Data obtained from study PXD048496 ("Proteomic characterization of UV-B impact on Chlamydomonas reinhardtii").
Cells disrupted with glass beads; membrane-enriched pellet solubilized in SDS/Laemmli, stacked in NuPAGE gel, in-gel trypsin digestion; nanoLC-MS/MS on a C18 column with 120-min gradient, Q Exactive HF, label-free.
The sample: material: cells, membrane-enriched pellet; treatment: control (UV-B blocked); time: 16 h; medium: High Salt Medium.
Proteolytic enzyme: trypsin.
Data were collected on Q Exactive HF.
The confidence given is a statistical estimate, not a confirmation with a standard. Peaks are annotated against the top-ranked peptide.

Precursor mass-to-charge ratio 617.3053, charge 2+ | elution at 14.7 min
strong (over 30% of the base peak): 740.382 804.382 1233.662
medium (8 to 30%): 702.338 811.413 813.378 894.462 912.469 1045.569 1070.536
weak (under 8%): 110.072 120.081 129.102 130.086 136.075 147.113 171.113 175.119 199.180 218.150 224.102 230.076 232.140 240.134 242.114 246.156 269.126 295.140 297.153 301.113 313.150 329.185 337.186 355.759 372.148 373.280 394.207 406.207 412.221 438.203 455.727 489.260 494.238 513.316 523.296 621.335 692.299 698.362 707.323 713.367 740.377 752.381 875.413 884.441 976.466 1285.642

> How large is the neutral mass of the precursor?
1232.596 Da, the result of (m/z minus 1.00728) times 2.

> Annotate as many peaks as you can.
m/z 175.119: y_1
m/z 489.260: y_4
m/z 707.323: y_6
m/z 804.382: y_7
m/z 875.413: y_8
m/z 976.466: y_9
m/z 740.382: y_7-CH4SO
m/z 912.469: y_9-CH4SO
m/z 1070.536: y_11-CH4SO
m/z 240.134: b_3-H2O
m/z 412.221: b_5-H2O
m/z 129.102: a_2

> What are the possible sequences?
VGTTAPAM[Oxidation]GAWR (confidence 99%)

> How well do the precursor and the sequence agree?
Computed m/z 617.3059, giving -0.9 ppm error.

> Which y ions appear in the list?
y1, y4, y6, y7, y8 and y9.

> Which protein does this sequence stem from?
Starch synthase, chloroplastic/amyloplastic (CHLRE_17g721500v5, A0A2K3CQC6), residues 636 to 647 (not unique: other genes encoding it, 1).